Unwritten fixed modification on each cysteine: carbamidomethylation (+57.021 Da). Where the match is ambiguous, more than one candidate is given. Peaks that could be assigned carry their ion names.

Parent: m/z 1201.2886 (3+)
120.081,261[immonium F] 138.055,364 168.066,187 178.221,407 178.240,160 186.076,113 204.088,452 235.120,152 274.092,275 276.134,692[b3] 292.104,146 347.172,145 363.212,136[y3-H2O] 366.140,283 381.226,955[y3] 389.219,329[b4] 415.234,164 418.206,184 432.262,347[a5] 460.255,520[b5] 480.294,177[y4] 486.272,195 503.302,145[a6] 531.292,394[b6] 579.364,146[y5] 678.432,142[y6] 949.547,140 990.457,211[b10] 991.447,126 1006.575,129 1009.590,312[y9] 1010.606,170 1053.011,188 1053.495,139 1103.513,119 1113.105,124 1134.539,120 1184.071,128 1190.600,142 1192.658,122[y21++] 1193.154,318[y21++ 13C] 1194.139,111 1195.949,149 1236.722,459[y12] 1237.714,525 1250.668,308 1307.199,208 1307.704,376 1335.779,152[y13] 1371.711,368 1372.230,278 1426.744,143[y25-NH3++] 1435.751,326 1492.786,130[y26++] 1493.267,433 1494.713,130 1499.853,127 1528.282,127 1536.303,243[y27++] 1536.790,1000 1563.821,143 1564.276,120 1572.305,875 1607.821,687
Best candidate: GAFLAASDQELDCDVLRLEYVGGISMLVVVPHK
Match probability: 90%
Also possible: nothing close
PTMs: only the fixed ones
Chemical formula: C160H257N41O49S2
Monoisotopic mass: 3600.8320 Da
Error: +3.3 ppm
Matched intensity: 36%
Bonds covered: 14 of 32
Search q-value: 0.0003
Residues the ladder does not order: G1-F3, D8-E10, L11-D12, C13-Y20, G22-I24, S25-L27, P31-K33

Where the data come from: The enzyme used for digestion was trypsin. Fragmentation by HCD; spectra measured on Orbitrap Fusion Lumos.